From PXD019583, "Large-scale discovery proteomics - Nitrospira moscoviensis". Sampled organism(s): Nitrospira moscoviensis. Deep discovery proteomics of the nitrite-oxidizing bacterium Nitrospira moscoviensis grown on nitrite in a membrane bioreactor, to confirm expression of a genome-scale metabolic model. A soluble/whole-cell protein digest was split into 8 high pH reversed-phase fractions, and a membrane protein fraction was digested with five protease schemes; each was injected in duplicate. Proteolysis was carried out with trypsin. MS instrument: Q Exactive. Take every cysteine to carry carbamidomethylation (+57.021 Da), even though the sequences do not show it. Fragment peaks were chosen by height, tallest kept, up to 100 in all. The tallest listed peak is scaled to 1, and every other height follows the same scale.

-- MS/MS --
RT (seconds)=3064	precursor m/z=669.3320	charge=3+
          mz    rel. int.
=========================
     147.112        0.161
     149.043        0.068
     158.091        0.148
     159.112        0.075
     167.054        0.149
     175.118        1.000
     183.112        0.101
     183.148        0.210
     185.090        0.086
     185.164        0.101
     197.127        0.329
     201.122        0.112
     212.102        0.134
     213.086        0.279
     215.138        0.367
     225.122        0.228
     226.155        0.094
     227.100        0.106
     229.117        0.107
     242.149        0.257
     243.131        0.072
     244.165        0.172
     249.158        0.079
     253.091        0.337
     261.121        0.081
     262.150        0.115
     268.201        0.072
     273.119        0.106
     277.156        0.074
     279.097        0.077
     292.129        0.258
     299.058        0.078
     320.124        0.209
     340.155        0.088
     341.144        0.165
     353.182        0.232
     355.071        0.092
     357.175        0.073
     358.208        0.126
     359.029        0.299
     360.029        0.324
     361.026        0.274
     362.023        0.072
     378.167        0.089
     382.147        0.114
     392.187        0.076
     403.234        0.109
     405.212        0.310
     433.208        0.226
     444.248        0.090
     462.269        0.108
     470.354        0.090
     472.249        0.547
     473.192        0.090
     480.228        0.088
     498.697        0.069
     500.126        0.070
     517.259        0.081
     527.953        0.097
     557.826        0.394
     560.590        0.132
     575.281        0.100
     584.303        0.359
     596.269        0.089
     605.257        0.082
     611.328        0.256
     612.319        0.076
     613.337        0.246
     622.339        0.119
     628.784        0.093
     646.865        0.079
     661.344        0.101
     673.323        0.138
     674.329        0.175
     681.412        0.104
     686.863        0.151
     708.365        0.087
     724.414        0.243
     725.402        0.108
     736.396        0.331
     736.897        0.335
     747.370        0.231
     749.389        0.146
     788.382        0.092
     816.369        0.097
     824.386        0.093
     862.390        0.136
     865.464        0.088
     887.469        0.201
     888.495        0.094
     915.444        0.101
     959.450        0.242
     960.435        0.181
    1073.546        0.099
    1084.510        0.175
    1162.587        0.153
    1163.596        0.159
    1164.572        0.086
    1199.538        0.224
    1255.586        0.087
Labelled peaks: [(147.112, "y1"), (244.165, "y2"), (358.208, "y3"), (584.303, "y5"), (747.370, "y6"), (862.390, "y7"), (959.450, "y8"), (480.228, "y8^2+"), (243.131, "b2"), (226.155, "y2-H2O"), (225.122, "b2-H2O"), (353.182, "b3-H2O"), (816.369, "b14-NH3^2+"), (215.138, "a2")]
Peptide matches:
#1 ELQSQGYKLPDYPENPK 99%
Modifications: none | Calculated monoisotopic mass: 2004.9793 Da | Mass error: -2.5 ppm | Intensity explained: 16% | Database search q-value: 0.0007 | Protein match: Isocitrate dehydrogenase [NADP] (idh, A0A0K2G8E9) | Position in protein: 100-116 | Observed mass: 2004.974 Da | Stretches of unproven order: E1-L2, Q3-L9, P13-E14